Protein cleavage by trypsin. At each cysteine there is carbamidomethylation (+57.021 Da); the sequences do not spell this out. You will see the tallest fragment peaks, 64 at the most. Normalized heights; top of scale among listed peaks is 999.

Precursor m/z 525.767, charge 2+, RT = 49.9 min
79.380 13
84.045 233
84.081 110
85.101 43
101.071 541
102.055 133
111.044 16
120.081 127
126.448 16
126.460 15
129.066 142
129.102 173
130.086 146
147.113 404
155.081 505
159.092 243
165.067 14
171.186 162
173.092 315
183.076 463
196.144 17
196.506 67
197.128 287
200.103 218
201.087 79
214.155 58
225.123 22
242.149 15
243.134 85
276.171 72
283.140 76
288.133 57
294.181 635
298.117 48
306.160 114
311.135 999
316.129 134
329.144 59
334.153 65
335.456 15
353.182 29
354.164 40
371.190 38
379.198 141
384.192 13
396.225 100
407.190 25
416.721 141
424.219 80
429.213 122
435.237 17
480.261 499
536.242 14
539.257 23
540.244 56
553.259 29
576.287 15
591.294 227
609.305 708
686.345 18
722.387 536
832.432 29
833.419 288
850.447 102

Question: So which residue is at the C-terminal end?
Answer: Lysine (K)

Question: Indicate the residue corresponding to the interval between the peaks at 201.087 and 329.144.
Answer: Observed 128.057, residue mass 128.059, matched to glutamine (Q).

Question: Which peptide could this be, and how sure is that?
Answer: EAQIEWFK
Match probability: 99%
Next best: nothing close

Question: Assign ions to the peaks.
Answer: [(84.045, "imm E-H2O"), (84.081, "imm K-NH3"), (101.071, "imm Q"), (102.055, "a1"), (120.081, "imm F"), (129.102, "y1-H2O"), (130.086, "y1-NH3"), (147.113, "y1"), (159.092, "imm W"), (173.092, "a2"), (183.076, "b2-H2O"), (200.103, "internal-AQ"), (201.087, "b2"), (214.155, "internal-QI-CO"), (225.123, "internal-IE-H2O"), (242.149, "internal-QI"), (243.134, "internal-IE"), (276.171, "y2-H2O"), (288.133, "internal-EW-CO"), (294.181, "y2"), (298.117, "internal-EW-H2O"), (306.160, "internal-WF-CO"), (311.135, "b3-H2O"), (316.129, "internal-EW"), (329.144, "b3"), (334.153, "internal-WF"), (353.182, "y5-NH3²⁺"), (371.190, "internal-QIE"), (416.721, "y6-H2O²⁺"), (424.219, "b4-H2O"), (429.213, "internal-IEW"), (480.261, "y3"), (553.259, "b5-H2O"), (591.294, "y4-H2O"), (609.305, "y4"), (722.387, "y5"), (832.432, "y6-H2O"), (833.419, "y6-NH3"), (850.447, "y6")]

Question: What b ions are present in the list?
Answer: b2 and b3.